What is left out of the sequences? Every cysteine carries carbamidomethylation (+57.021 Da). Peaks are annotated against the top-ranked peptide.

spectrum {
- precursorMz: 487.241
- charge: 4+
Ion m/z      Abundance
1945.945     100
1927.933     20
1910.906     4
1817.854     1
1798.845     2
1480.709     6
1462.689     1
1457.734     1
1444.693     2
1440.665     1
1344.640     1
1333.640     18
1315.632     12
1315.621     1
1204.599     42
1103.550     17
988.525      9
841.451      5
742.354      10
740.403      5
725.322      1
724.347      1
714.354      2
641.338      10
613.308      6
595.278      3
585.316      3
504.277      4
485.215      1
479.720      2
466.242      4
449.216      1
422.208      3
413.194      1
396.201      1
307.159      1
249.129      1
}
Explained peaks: [(504.277, "y3"), (641.338, "y4"), (740.403, "y5"), (841.451, "y6"), (988.525, "y7"), (1103.550, "y8"), (1204.599, "y9"), (1333.640, "y10"), (1480.709, "y11"), (1817.854, "y14"), (466.242, "b4"), (613.308, "b5"), (307.159, "b5++"), (742.354, "b6"), (422.208, "b7++"), (479.720, "b8++"), (1315.632, "y10-H2O"), (1462.689, "y11-H2O"), (449.216, "b4-NH3"), (724.347, "b6-H2O"), (725.322, "b6-NH3"), (413.194, "b7-H2O++"), (585.316, "a5"), (714.354, "a6"), (1945.945, "p"), (485.215, "HEAF internal")]
Proposed peptide: KHEAFETDFTVHK[hydroxyisobutyryl]DR
Match probability: 0.85
Share of listed intensity explained: 87% | Cleavages seen: 10 of 14 | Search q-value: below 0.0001 | From protein: Spectrin alpha chain, non-erythrocytic 1 (Sptan1, P16546) | Neutral mass: 1944.935 Da | Residues the ladder does not order: H2-A4, K13-R15

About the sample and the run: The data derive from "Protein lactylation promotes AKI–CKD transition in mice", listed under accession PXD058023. The sample under study is from Mus musculus. Sample details: material: kidney. For digestion, trypsin was used. Tandem mass spectra were obtained on timsTOF Pro. Multiply charged fragments may be listed at their singly charged m/z, since the data were charge-deconvoluted.